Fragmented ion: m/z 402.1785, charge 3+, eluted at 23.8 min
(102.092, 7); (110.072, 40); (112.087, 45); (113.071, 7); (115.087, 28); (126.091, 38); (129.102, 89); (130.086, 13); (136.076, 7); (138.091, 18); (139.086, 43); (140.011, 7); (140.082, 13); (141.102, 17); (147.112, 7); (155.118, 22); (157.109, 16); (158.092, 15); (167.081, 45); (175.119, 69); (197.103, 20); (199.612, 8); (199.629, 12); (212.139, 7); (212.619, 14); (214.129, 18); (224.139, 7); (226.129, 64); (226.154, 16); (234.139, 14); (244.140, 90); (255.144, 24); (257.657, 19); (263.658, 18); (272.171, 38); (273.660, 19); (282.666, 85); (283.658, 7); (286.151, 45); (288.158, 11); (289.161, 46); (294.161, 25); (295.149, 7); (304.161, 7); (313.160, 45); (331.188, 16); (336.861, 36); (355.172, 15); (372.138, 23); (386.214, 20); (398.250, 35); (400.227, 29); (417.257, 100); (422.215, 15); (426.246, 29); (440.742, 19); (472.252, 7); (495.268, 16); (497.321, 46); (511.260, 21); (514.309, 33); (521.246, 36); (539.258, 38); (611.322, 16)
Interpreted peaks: 112.087 = imm R-NH3; 129.102 = y1-H2O; 130.086 = y1-NH3; 147.112 = y1; 226.129 = b2-H2O; 244.140 = b2; 257.657 = y5 2+; 313.160 = b3-H3PO4; 400.227 = y4-NH3; 417.257 = y4; 426.246 = b4-H3PO4; 514.309 = y5
Leading candidate: RSS(+79.97)LS(+79.97)PGRGK (confidence 0.85) or RS(+79.97)SLS(+79.97)PGRGK (confidence 0.10)
Mods: phosphorylation on S3 and phosphorylation on S5 | Precursor mass error: -2.1 ppm | Intensity explained: 32% | Bonds covered: 4 of 9 | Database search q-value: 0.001 | From protein: Probable ATP-dependent RNA helicase DDX23 (DDX23, Q9BUQ8) | Residues: 105-114 | Residues the ladder does not order: R1-S2, S3-S5, G7-G9

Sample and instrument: Material from Homo sapiens was analysed. Recorded for this sample: health: multiple myeloma; strain: MM.1S; extract: phosphopeptide enrichment (Fe3+-IMAC). Digestion was done with trypsin. Instrument used: Q Exactive Plus. Fragmentation used: HCD.